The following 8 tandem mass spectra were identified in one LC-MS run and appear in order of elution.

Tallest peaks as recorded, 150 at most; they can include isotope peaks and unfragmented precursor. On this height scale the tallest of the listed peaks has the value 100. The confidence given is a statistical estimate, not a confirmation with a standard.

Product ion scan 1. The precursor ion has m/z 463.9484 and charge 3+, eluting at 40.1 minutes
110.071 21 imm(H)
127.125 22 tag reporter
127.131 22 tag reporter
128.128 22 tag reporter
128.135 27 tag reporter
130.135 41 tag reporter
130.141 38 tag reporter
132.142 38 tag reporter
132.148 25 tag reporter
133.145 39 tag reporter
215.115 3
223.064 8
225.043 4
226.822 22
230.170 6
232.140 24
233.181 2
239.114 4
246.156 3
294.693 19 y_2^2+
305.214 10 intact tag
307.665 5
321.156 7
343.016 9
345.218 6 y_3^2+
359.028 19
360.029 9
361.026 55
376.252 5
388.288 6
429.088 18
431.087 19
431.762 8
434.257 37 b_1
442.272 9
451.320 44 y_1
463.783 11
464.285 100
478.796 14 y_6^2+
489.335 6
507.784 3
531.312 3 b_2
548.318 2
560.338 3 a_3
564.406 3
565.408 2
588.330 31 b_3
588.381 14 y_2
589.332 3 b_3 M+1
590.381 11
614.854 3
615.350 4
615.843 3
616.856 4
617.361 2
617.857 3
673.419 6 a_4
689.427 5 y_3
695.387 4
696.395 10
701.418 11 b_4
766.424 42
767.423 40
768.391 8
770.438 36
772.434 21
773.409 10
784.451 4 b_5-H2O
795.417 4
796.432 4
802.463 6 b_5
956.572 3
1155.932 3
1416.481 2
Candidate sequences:
1. (tmtpro)-EPGLTHK(tmtpro) (prob. 0.99)

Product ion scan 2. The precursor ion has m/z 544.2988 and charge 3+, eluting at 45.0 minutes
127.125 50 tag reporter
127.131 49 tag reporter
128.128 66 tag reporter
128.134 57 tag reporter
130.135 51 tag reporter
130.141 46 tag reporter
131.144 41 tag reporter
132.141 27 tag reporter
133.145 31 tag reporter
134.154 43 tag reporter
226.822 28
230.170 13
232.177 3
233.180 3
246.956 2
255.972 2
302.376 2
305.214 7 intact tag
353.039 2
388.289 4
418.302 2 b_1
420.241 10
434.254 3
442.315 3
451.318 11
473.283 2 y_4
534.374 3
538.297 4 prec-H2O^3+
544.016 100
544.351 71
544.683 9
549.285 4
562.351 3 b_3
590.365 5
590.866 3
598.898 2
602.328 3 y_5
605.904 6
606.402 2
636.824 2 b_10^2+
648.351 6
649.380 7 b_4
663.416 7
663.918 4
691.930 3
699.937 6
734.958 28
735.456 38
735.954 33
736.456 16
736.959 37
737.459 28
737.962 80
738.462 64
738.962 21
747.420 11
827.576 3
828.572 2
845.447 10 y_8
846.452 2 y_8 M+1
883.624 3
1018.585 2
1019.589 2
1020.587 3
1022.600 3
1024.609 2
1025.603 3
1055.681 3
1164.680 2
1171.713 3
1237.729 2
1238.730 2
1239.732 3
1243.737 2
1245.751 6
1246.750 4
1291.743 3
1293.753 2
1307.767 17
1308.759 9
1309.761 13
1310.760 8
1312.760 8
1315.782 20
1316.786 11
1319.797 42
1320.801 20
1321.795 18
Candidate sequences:
1. (tmtpro)-LGSSHSGVENALR (prob. 0.90)

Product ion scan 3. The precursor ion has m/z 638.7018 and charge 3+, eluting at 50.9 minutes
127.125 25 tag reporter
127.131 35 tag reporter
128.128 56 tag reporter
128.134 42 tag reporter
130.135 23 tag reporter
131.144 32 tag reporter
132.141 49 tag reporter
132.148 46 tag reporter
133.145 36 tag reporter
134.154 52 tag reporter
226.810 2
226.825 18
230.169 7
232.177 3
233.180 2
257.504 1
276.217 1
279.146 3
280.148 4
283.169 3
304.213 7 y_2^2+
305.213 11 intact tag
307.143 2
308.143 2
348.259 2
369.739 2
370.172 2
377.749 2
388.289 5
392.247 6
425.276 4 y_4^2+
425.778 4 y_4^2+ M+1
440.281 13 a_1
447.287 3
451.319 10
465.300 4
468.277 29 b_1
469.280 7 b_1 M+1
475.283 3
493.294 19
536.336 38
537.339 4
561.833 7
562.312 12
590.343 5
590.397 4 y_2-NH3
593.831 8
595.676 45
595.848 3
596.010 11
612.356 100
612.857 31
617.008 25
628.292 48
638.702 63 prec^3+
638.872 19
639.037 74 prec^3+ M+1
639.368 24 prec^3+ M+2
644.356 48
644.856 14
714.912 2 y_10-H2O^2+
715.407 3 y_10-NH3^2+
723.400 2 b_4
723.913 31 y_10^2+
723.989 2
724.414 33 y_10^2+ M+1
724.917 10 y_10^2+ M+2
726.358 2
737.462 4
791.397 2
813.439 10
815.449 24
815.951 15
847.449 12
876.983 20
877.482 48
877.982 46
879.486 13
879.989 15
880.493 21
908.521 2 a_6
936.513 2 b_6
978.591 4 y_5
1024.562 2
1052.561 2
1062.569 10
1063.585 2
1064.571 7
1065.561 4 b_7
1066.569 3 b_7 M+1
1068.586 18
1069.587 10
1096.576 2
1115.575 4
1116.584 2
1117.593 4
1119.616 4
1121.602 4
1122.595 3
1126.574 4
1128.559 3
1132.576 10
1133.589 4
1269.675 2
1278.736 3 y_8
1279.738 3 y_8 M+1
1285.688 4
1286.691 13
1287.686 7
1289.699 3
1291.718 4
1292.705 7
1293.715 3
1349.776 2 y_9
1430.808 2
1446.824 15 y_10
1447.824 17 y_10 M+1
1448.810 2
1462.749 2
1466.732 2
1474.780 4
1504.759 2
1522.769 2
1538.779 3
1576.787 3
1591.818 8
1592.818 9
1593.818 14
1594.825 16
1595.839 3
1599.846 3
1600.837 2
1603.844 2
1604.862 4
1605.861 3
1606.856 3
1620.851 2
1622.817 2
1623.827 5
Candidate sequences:
1. (tmtpro)-YPASNVEIEK(tmtpro)R (prob. 0.90)

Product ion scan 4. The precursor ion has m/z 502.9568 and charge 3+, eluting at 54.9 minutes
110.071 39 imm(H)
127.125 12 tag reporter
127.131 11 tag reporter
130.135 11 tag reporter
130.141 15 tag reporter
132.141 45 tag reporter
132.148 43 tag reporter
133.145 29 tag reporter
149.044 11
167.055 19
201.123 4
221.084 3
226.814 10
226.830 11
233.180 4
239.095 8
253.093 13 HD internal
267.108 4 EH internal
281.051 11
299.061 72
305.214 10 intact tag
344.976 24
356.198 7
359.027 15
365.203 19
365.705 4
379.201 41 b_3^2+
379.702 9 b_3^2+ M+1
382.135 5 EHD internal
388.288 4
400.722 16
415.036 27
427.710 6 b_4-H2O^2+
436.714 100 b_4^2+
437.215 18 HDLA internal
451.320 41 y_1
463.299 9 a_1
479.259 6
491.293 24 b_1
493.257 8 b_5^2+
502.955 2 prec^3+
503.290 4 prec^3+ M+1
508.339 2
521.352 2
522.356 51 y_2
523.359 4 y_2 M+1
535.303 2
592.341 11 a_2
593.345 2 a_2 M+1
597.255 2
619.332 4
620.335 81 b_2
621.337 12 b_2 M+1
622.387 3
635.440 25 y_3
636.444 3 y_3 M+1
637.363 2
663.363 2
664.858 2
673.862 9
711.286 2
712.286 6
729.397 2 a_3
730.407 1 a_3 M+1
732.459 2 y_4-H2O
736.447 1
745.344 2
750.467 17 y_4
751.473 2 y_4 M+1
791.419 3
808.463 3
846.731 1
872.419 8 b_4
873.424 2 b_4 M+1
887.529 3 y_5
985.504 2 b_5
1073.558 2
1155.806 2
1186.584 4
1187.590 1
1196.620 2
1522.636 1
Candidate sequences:
1. (tmtpro)-WEHDLAK(tmtpro) (prob. 0.99)

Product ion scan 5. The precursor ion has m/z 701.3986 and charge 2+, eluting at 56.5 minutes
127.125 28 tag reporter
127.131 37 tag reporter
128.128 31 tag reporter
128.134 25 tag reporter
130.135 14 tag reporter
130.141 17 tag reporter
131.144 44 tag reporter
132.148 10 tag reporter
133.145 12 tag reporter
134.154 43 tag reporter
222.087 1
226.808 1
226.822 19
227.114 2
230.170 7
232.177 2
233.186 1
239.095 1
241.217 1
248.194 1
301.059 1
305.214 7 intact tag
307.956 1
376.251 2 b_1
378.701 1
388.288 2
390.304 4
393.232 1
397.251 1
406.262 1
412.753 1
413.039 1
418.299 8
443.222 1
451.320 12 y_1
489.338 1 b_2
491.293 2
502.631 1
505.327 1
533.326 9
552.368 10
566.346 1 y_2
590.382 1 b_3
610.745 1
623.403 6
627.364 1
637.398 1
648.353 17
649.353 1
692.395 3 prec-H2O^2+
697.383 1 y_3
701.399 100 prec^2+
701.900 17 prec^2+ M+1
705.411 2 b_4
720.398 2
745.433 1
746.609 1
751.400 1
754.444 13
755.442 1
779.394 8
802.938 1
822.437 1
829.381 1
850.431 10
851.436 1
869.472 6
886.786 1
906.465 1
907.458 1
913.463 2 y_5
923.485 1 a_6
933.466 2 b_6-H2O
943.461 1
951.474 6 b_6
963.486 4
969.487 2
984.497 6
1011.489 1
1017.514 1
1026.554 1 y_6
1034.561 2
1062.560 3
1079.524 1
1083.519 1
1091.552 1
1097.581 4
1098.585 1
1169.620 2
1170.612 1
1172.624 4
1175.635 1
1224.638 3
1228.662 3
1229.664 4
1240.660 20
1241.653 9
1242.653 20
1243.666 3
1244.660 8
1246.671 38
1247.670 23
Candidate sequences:
1. (tmtpro)-ALTDMDK(tmtpro) (prob. 0.90)

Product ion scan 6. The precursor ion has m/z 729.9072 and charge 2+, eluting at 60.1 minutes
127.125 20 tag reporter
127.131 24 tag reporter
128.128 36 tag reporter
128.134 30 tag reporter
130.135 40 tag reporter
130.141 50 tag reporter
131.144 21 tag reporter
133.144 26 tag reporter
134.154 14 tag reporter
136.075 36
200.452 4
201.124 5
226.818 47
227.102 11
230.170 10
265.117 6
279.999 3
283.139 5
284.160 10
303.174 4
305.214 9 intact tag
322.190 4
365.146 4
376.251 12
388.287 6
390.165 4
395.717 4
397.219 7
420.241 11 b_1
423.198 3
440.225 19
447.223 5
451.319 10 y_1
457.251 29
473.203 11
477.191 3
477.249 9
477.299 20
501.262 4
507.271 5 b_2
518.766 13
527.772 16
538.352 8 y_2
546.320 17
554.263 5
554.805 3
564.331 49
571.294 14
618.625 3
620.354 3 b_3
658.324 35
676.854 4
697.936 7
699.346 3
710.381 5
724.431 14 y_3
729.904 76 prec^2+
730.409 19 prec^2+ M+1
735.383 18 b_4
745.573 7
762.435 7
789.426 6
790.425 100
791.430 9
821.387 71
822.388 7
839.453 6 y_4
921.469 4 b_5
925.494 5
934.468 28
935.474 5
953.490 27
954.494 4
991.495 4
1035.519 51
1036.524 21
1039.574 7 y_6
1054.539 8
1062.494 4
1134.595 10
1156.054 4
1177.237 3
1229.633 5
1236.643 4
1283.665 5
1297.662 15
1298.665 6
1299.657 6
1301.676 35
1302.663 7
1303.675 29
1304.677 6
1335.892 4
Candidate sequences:
1. (tmtpro)-DSIDWSK(tmtpro) (prob. 0.90)

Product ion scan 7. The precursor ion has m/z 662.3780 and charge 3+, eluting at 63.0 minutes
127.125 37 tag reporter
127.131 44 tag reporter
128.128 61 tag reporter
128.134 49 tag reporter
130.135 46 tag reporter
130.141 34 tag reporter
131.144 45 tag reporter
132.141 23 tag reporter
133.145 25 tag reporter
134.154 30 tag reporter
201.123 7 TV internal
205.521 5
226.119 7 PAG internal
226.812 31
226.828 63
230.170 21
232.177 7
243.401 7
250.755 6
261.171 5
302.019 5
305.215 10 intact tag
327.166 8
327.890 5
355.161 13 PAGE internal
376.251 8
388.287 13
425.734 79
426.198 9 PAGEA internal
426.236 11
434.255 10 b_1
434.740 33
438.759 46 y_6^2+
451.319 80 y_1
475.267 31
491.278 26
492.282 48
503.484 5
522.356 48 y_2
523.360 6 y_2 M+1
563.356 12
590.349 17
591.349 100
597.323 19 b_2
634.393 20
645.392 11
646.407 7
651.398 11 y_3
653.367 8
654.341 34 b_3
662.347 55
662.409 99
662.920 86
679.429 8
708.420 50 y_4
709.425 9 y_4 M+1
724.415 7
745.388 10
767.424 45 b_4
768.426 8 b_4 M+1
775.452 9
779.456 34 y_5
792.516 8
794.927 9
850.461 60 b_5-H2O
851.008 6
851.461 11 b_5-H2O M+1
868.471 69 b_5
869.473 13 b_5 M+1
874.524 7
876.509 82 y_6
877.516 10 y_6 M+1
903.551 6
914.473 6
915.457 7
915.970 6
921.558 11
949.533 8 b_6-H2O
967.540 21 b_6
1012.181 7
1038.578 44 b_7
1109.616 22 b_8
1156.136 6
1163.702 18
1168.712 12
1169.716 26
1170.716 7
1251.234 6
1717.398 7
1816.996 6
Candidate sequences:
1. (tmtpro)-EYGLTVAAPAGEAK(tmtpro) (prob. 0.99)

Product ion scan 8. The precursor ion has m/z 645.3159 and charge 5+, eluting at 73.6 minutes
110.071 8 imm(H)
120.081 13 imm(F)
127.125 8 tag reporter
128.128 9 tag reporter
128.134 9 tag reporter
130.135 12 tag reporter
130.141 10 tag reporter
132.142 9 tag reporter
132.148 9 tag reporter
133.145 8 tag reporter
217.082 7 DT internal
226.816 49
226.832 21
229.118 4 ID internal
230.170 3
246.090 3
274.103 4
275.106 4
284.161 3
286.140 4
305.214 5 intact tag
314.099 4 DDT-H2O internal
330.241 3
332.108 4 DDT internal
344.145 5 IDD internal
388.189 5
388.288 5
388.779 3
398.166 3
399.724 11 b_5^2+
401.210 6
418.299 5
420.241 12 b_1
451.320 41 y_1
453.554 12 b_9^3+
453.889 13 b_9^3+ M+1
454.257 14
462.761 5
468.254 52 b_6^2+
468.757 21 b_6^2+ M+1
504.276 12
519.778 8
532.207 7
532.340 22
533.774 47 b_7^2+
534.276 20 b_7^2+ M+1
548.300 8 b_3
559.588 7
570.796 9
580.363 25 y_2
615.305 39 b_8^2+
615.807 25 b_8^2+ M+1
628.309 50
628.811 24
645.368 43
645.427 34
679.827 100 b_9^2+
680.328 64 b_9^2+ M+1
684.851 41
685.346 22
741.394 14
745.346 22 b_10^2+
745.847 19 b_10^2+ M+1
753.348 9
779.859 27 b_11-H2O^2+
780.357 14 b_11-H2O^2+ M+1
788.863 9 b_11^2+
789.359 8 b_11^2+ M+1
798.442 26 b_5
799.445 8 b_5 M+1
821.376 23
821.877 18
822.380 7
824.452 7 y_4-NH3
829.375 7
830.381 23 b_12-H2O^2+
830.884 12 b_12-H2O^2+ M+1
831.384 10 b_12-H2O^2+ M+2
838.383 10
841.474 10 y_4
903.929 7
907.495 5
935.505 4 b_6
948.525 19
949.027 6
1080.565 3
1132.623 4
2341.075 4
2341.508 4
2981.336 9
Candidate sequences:
1. (tmtpro)-DAGIHHMYEMSTLIDDTM(ox)FNEK(tmtpro) (prob. 0.85)
2. (tmtpro)-DAGIHHMYEM(ox)STLIDDTMFNEK(tmtpro) (prob. 0.10)
Same sequence; the site is what is uncertain.

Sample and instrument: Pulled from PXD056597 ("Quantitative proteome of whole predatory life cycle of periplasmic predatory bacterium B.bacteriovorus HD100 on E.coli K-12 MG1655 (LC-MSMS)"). The biological source of the sample is Bdellovibrio bacteriovorus HD100. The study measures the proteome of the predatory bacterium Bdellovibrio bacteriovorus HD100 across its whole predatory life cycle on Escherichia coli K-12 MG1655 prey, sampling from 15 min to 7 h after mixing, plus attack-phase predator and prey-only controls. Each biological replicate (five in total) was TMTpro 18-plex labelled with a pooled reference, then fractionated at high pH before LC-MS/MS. Proteins were proteolysed with trypsin. The measurements were made on Orbitrap Fusion Lumos.